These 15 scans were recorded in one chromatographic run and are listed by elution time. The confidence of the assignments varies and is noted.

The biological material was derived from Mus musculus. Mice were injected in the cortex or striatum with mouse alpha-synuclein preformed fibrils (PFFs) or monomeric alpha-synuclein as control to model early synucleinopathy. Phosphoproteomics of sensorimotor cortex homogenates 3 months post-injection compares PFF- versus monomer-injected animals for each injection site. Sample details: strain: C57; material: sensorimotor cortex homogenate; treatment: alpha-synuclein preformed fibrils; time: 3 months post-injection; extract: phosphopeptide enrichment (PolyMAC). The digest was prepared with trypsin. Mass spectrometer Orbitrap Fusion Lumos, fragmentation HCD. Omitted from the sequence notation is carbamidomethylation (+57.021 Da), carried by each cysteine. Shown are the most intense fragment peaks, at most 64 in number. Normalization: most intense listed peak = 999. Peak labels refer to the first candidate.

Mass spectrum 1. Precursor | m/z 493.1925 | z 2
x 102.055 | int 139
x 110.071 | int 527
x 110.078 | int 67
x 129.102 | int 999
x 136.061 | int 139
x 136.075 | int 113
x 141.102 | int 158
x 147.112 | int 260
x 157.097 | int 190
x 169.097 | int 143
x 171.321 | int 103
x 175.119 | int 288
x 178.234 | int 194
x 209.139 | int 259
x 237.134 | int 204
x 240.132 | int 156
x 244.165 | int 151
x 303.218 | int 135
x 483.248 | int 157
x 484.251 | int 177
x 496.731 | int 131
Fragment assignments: nothing assigned
Leading candidate: unknown

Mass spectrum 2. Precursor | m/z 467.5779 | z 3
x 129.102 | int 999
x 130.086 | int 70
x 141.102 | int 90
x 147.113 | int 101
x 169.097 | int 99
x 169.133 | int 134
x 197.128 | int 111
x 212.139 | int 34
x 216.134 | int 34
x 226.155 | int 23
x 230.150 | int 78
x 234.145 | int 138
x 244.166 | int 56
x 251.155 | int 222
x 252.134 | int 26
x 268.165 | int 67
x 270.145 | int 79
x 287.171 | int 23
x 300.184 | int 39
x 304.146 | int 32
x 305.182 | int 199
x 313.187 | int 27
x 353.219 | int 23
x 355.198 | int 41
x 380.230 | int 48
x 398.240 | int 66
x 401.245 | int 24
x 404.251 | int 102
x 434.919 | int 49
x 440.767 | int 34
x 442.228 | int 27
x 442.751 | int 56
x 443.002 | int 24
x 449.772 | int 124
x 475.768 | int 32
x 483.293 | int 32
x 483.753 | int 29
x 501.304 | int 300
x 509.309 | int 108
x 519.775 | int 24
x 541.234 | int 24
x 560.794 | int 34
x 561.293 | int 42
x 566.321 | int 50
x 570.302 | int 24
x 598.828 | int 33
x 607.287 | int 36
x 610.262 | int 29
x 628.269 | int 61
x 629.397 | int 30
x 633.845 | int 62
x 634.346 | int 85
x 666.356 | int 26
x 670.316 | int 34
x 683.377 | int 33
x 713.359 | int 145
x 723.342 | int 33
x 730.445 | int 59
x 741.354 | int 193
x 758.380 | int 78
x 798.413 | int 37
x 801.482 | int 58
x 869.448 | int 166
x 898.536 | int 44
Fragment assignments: nothing assigned
Leading candidate: no peptide assigned

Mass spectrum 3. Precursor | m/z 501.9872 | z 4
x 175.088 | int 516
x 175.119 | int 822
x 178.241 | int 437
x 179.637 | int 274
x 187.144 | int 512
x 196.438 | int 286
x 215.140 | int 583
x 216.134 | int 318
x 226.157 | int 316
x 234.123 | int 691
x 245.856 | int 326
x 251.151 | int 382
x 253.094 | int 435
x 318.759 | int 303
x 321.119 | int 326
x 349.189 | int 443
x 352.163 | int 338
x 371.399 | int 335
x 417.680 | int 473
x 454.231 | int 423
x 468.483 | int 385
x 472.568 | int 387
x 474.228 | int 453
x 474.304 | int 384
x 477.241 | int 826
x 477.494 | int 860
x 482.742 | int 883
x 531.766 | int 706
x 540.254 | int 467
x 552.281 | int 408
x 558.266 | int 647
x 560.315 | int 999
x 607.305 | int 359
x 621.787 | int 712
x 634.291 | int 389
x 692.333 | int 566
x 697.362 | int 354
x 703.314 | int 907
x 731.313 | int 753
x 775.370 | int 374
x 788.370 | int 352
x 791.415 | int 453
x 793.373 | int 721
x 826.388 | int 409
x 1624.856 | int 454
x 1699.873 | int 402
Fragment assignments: nothing assigned
Leading candidate: unidentified

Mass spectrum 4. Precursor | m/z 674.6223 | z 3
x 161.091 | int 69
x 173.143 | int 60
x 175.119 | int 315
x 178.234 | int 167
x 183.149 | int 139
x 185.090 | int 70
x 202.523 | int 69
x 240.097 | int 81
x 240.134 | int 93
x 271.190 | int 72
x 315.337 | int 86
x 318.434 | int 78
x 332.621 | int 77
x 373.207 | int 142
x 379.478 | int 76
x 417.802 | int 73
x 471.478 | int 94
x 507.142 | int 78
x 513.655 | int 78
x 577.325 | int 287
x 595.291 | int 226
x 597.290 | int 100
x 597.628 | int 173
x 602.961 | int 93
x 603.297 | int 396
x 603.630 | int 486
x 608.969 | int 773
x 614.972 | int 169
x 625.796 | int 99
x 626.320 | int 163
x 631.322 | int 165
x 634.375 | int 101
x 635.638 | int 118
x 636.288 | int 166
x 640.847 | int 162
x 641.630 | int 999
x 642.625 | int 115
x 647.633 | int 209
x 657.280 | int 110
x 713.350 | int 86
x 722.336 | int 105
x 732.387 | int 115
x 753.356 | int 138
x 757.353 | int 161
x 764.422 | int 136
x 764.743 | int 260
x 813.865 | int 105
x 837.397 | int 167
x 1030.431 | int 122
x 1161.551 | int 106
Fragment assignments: nothing assigned
Leading candidate: no reliable match

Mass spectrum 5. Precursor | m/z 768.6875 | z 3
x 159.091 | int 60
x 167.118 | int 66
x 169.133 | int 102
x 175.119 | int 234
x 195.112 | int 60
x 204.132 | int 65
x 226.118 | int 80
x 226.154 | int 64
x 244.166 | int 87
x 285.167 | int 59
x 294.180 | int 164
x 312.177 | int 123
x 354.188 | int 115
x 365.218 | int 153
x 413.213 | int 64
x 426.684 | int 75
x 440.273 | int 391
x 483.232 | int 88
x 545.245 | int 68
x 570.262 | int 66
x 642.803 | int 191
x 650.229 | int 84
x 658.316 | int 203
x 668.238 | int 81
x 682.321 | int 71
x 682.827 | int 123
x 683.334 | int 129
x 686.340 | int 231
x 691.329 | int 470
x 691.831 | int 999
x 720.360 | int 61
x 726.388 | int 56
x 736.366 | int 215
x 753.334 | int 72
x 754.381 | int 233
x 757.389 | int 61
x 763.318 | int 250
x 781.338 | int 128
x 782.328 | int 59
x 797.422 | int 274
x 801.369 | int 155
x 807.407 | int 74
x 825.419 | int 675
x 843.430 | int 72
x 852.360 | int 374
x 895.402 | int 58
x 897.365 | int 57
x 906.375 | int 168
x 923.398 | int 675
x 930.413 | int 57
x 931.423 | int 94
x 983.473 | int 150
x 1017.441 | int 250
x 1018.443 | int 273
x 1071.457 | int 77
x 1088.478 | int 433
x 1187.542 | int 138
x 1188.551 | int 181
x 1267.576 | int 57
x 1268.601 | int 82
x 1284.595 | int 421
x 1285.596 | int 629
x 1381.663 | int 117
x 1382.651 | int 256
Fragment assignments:
167.12	int. PP-CO
175.12	y1
195.11	int. PP
285.17	b2
294.18	int. PPV
312.18	y2
354.19	b3-H3PO4
365.22	int. APPV
413.21	b8-H3PO4^2
426.68	b7^2
440.27	y3
483.23	b4-H3PO4
570.26	b5-H3PO4
642.80	y11^2
650.23	b5-H2O
668.24	b5
682.32	y12-H2O^2
686.34	y5
691.33	y12^2
754.38	b7-H3PO4
763.32	b6-H2O
801.37	y6
825.42	b8-H3PO4
852.36	b7
895.40	a8
906.38	b8-NH3
923.40	b8
930.41	y7
1017.44	y8
1018.44	y8 M+1
1071.46	y9-NH3
1088.48	y9
1187.54	y10
1188.55	y10 M+1
1267.58	y11-NH3
1284.60	y11
1285.60	y11 M+1
1381.66	y12
Leading candidate: RQS[Phospho]ESIAAPPVASEDMDKHR, 95%
Monoisotopic mass: 2303.0366 Da
Matched intensity: 68%
Bond coverage: 14 of 19

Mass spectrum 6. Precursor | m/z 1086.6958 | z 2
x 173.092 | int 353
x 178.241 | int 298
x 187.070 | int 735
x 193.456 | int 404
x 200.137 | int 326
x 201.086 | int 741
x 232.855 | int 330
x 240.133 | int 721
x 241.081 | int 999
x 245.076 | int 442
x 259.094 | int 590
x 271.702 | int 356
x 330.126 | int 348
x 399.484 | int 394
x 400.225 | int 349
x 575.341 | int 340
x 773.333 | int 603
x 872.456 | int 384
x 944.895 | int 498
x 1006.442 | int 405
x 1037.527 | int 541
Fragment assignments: nothing assigned
Leading candidate: unknown

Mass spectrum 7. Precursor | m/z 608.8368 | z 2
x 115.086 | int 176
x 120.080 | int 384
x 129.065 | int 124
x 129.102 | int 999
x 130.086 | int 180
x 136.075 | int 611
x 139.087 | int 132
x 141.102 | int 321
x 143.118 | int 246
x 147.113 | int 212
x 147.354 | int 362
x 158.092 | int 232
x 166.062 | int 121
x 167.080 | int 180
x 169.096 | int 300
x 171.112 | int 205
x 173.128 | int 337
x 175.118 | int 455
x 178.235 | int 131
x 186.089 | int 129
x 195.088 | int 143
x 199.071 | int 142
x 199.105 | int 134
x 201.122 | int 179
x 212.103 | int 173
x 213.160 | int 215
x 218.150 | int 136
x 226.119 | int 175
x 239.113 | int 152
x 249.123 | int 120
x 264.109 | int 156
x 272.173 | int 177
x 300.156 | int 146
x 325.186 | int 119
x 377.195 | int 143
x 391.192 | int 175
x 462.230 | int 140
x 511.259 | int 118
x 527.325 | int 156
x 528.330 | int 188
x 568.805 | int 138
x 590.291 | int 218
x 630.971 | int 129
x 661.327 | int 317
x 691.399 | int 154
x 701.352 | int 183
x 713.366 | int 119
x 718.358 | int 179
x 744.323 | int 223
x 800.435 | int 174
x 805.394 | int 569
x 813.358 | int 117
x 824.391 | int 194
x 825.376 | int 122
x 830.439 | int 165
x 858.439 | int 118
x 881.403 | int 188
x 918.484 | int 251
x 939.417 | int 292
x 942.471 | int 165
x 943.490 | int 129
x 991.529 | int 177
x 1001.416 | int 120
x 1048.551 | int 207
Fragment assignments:
158.09	y1-NH3
175.12	y1
272.17	y2
590.29	y6
661.33	y7
718.36	y8
942.47	y10-H2O
Leading candidate: KKELGASSSGPR, 80%

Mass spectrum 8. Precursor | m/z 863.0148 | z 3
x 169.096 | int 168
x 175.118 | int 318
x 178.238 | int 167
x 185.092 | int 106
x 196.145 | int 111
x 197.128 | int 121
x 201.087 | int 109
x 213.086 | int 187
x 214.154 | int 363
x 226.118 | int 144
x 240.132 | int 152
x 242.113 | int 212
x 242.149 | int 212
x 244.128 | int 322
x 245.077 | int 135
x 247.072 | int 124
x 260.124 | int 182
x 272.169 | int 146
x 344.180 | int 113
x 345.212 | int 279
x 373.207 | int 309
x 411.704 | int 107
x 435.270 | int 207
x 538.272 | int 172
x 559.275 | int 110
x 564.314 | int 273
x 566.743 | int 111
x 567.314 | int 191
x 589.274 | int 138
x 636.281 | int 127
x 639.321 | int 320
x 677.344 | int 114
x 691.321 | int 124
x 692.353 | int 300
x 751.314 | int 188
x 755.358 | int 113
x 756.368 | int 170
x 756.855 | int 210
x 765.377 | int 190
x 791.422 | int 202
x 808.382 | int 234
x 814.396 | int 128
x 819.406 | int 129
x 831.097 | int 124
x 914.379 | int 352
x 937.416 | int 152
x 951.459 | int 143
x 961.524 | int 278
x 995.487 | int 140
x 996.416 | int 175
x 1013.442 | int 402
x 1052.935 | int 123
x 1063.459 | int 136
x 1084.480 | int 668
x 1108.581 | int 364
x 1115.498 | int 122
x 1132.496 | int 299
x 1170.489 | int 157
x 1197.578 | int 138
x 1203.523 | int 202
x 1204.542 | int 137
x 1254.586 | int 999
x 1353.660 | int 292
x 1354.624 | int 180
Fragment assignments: nothing assigned
Leading candidate: unassigned

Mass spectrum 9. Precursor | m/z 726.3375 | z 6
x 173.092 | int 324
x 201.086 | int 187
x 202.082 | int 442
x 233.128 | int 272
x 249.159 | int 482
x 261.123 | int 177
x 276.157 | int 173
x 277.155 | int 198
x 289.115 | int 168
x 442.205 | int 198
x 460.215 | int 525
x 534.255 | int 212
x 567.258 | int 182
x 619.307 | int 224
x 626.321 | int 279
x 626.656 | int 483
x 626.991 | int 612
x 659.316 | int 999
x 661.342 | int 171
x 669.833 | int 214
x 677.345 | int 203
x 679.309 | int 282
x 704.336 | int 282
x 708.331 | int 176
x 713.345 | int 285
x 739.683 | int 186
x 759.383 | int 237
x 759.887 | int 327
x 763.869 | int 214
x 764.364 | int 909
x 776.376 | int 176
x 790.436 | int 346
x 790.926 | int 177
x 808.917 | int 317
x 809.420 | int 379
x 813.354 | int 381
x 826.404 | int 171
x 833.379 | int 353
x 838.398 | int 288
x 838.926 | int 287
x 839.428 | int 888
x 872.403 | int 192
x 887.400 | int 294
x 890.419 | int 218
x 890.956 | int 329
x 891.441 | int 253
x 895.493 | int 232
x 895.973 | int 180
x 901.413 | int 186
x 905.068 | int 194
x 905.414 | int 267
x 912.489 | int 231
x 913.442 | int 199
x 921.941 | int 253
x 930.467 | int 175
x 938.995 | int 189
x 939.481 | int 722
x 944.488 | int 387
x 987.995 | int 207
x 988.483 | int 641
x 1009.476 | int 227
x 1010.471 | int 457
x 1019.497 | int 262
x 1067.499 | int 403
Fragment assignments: nothing assigned
Leading candidate: not identified

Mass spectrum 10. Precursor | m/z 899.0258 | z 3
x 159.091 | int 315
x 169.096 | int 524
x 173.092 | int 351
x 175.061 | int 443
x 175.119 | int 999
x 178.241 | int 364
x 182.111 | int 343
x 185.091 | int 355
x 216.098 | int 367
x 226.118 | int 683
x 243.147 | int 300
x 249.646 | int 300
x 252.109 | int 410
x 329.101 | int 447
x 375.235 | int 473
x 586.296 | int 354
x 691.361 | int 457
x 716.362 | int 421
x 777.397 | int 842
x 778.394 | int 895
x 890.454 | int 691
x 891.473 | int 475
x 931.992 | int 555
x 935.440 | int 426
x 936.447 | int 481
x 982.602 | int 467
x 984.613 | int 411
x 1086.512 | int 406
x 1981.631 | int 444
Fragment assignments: nothing assigned
Leading candidate: no confident match

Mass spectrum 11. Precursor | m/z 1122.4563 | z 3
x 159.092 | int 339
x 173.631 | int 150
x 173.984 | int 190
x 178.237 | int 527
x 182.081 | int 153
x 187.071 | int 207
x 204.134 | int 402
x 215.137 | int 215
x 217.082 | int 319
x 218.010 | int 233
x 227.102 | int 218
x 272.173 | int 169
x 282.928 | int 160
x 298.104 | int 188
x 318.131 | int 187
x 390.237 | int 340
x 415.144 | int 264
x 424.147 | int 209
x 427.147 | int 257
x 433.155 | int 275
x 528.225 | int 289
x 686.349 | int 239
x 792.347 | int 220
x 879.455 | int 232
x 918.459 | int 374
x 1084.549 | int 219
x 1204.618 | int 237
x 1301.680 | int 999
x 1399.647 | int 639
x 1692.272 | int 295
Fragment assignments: nothing assigned
Leading candidate: no confident match

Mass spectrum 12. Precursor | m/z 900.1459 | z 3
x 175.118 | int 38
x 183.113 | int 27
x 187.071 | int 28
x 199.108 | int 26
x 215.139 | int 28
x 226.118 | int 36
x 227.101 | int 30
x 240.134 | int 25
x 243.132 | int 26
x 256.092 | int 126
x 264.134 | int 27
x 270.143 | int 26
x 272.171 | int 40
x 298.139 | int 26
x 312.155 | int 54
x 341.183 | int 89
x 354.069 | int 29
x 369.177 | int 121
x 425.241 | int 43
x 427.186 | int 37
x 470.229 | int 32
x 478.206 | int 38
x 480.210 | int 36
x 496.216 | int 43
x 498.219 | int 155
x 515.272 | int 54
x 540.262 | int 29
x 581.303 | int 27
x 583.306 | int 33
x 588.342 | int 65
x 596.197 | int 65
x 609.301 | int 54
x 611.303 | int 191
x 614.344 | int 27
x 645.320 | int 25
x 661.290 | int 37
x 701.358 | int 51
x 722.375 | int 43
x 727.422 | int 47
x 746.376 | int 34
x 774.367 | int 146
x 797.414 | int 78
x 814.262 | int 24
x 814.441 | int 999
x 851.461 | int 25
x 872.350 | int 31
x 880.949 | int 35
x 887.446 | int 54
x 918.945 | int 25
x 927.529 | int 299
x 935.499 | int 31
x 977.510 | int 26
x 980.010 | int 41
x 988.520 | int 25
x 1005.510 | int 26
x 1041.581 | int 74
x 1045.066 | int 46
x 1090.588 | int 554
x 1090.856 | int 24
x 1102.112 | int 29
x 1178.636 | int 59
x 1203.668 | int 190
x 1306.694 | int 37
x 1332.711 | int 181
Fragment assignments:
175.12	y1
272.17	y2
478.21	b5-H2O
496.22	b5
515.27	y4
581.30	y10-NH3^2
609.30	b6
611.30	b13^2
614.34	y5
722.38	b7
727.42	y6
927.53	y8
980.01	y19-NH3^2
988.52	y19^2
1041.58	y9
1045.07	y20^2
1178.64	y10
1306.69	y11
Leading candidate: DGVSHLIQSGGLGGLQHNTVLVGWPR as its M+1 isotope, 90%
Monoisotopic mass: 2696.4147 Da
Matched intensity: 24%
Bond coverage: 13 of 25

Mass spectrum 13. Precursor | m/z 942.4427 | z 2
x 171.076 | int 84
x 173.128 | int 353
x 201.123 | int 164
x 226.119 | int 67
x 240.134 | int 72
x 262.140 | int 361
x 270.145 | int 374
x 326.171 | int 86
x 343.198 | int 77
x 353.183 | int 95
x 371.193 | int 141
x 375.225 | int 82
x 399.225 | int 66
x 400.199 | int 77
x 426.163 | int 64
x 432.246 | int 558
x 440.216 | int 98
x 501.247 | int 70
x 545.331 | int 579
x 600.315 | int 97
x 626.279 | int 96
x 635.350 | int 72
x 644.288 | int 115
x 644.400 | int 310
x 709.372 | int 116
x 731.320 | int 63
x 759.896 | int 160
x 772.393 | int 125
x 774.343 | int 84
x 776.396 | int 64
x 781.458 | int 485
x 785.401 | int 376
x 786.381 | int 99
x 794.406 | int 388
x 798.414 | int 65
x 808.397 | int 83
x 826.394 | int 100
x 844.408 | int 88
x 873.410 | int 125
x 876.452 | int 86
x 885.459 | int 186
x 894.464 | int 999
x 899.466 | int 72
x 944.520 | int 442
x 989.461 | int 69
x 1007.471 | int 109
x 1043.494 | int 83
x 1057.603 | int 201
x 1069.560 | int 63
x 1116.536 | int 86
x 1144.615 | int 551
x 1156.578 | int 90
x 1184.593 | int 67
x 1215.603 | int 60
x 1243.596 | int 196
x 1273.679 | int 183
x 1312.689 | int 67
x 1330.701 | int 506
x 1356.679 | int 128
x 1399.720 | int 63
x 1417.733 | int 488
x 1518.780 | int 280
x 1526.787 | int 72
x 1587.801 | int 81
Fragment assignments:
873.41	y6
1043.49	y8
Leading candidate: [Gln->pyro-Glu]-QMEQIVEGIKQS[Phospho]RM[Oxidation]K, 35%

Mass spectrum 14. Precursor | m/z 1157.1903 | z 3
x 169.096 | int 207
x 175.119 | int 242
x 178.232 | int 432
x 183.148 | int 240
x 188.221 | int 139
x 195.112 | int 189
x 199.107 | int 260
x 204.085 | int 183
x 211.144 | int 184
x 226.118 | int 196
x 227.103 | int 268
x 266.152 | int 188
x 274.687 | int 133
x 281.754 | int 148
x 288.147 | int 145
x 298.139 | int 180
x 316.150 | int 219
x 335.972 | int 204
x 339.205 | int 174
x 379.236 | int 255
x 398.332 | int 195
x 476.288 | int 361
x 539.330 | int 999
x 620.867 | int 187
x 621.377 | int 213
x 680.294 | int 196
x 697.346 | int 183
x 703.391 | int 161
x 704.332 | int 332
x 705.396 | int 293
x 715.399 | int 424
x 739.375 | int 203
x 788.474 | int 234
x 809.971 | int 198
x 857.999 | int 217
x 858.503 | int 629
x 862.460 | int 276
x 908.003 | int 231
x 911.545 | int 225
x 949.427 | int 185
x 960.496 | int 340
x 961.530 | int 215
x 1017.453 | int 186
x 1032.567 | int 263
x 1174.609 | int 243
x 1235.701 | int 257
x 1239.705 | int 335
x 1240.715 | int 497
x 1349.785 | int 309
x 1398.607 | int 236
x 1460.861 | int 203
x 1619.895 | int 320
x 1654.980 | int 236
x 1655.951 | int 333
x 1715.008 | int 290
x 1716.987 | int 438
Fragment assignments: nothing assigned
Leading candidate: unknown

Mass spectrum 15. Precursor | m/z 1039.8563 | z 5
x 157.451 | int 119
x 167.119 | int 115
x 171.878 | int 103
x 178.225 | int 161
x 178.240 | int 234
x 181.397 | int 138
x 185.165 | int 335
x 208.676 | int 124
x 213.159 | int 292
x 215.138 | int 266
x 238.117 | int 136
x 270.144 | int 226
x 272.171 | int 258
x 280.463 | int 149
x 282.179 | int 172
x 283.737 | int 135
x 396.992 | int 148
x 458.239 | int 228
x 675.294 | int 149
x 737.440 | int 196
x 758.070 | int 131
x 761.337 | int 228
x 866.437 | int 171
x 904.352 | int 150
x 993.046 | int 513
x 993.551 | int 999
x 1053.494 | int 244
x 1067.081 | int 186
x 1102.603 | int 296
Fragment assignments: nothing assigned
Leading candidate: no confident match